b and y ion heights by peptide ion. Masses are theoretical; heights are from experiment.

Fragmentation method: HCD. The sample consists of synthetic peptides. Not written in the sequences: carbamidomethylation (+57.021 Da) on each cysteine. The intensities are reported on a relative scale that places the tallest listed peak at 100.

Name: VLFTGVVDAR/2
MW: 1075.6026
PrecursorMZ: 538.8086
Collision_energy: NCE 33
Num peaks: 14
175.1190 5 y(1)
213.1598 51 b(2)
246.1561 48 y(2)
359.1981 2 y(7) 2+
360.2282 5 b(3)
361.1830 6 y(3)
432.7323 2 y(8) 2+
460.2514 13 y(4)
518.2973 1 b(5)
559.3198 9 y(5)
616.3413 59 y(6)
717.3890 63 y(7)
864.4574 100 y(8)
977.5414 8 y(9)

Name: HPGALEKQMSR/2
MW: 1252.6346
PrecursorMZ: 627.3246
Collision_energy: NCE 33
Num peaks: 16
175.1190 6 y(1)
235.1190 60 b(2)
363.1775 1 b(4)
393.1915 1 y(3)
446.2395 1 y(7) 2+
481.7580 2 y(8) 2+
510.2688 8 y(9) 2+
521.2501 4 y(4)
558.7952 100 y(10) 2+
605.3042 2 b(6)
649.3450 8 y(5)
778.3876 7 y(6)
891.4717 6 y(7)
962.5088 13 y(8)
1019.5302 50 y(9)
1116.5830 23 y(10)

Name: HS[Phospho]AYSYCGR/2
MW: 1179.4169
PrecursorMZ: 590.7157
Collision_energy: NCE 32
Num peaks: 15
175.1190 11 y(1)
232.1404 10 y(2)
278.1208 18 y(4) 2+
305.0645 52 b(2)
376.1017 8 b(3)
392.1711 13 y(3)
539.1650 12 b(4)
555.2344 24 y(4)
626.1970 2 b(5)
642.2664 63 y(5)
789.2604 2 b(6)
805.3298 68 y(6)
876.3669 100 y(7)
949.2910 2 b(7)
1043.3652 29 y(8)

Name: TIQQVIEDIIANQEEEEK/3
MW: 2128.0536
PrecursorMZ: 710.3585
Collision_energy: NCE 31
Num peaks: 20
147.1128 11 y(1)
215.1390 31 b(2)
276.1554 9 y(2)
343.1976 12 b(3)
405.1980 9 y(3)
471.2562 15 b(4)
534.2406 18 y(4)
545.2566 6 y(9) 2+
570.3246 35 b(5)
663.2832 23 y(5)
683.4086 25 b(6)
791.3417 16 y(6)
812.4512 7 b(7)
905.3847 62 y(7)
927.4782 53 b(8)
976.4218 100 y(8)
1040.5623 20 b(9)
1089.5059 36 y(9)
1317.6168 3 y(11)
1446.6594 3 y(12)